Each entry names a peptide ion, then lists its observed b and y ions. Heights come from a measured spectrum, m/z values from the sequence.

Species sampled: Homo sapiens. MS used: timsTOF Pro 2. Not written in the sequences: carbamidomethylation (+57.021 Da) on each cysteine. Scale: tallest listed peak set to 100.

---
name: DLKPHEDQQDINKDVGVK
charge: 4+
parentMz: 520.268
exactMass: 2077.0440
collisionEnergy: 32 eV
ions:
  246.181: 59  # y2
  303.203: 86  # y3
  360.687: 66  # b6(2+)
  402.271: 76  # y4
  418.201: 100  # b7(2+)
  482.230: 47  # b8(2+)
  517.298: 22  # y5
  591.325: 48  # b5
  603.773: 15  # b10(2+)
  645.393: 33  # y6
  660.315: 58  # b11(2+)
  720.367: 43  # b6
  759.436: 24  # y7
  812.900: 58  # y14(2+)
  835.394: 32  # b7
  861.426: 52  # y15(2+)
  872.520: 27  # y8
  916.942: 58  # b16(2+)
  963.453: 44  # b8

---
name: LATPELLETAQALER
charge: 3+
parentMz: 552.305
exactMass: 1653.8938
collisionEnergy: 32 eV
ions:
  286.176: 84  # b3
  488.283: 60  # y4
  512.271: 87  # b5
  572.322: 100  # y10(2+)
  616.341: 65  # y5
  625.356: 94  # b6
  687.378: 44  # y6
  788.426: 42  # y7
  917.469: 75  # y8

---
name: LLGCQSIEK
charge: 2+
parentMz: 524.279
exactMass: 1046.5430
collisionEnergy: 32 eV
ions:
  227.175: 24  # b2
  276.155: 21  # y2
  284.197: 24  # b3
  389.239: 23  # y3
  444.228: 22  # b4
  476.271: 24  # y4
  604.330: 28  # y5
  659.318: 16  # b6
  764.361: 31  # y6
  821.382: 100  # y7
  934.466: 42  # y8

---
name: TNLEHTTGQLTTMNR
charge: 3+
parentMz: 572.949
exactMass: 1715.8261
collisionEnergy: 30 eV
ions:
  289.162: 19  # y2
  329.182: 30  # b3
  348.669: 37  # b6(2+)
  399.193: 26  # b7(2+)
  420.202: 39  # y3
  427.704: 24  # b8(2+)
  458.225: 11  # b4
  491.733: 28  # b9(2+)
  521.250: 69  # y4
  548.275: 29  # b10(2+)
  595.283: 28  # b5
  598.799: 26  # b11(2+)
  622.298: 100  # y5
  649.323: 7  # b12(2+)
  694.833: 19  # y12(2+)
  696.331: 21  # b6
  735.382: 44  # y6
  751.375: 20  # y13(2+)
  797.379: 33  # b7
  808.396: 19  # y14(2+)
  854.400: 24  # b8
  863.440: 12  # y7
  920.462: 22  # y8
  982.459: 41  # b9
  1021.510: 4  # y9
  1095.543: 25  # b10
  1122.557: 10  # y10
  1259.616: 18  # y11